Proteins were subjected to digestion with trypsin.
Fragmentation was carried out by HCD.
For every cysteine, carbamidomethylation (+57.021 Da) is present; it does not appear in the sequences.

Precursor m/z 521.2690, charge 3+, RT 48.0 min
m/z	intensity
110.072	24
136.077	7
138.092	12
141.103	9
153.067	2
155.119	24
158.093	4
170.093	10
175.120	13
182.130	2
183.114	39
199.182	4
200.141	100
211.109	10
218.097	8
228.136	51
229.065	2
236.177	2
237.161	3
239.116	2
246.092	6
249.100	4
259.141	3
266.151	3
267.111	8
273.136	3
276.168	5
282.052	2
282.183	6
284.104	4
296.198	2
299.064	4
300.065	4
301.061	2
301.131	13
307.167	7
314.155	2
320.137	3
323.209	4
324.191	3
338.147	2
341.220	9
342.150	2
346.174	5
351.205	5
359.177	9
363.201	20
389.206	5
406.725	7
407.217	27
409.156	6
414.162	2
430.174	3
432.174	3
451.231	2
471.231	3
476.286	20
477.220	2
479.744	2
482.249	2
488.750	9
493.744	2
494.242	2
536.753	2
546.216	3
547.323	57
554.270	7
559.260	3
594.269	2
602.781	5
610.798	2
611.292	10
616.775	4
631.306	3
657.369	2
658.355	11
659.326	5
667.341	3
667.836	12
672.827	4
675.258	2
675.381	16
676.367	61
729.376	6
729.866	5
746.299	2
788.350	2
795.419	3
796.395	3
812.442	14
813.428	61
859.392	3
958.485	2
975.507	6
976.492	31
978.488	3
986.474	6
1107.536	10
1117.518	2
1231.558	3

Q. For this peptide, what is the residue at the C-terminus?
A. Arginine (R)

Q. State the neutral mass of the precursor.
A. M = (m/z − 1.00728) × 3 = 1560.785 Da.

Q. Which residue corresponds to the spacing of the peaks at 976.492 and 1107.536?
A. A difference of 131.044 is observed; it matches methionine (M), residue mass 131.040.

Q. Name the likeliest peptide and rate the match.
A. NLLNMYHQ[+0.9840]ALSTR
Est. probability: 0.99

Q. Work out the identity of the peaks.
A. y1 (175.120) | y2 (276.168) | y3 (363.201) | y4 (476.286) | y5 (547.323) | y6 (676.367) | y7 (813.428) | y7^2 (407.217) | y8 (976.492) | y8^2 (488.750) | y9 (1107.536) | y9^2 (554.270) | y10^2 (611.292) | y11^2 (667.836) | b2 (228.136) | b3 (341.220) | y1-17 (158.093) | y2-17 (259.141) | y3-17 (346.174) | y6-18 (658.355) | y7-18 (795.419) | y7-17 (796.395) | y8-18 (958.485) | y8-18^2 (479.744) | y10-17^2 (602.781) | y11-17^2 (659.326) | b2-17 (211.109) | b3-18 (323.209) | b3-17 (324.191) | a2 (200.141) | NM-28 internal (218.097) | HQ[+0.9840]-28 internal (239.116) | NM internal (246.092) | HQ[+0.9840] internal (267.111) | YH-28 internal (273.136) | YH internal (301.131) | HQ[+0.9840]A internal (338.147) | LNM internal (359.177) | NMY internal (409.156) | YHQ[+0.9840] internal (430.174) | MYH internal (432.174) | HQ[+0.9840]AL internal (451.231) | NMYH internal (546.216) | immonium H (110.072) | immonium Y (136.077)

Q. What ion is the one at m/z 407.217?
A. The peak at m/z 407.217 is the ion y7^2, which here means the last 7 residues (HQALSTR), charge 2+.

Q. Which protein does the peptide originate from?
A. Exocyst complex component 3 (EXOC3, O60645), residues 310 to 322.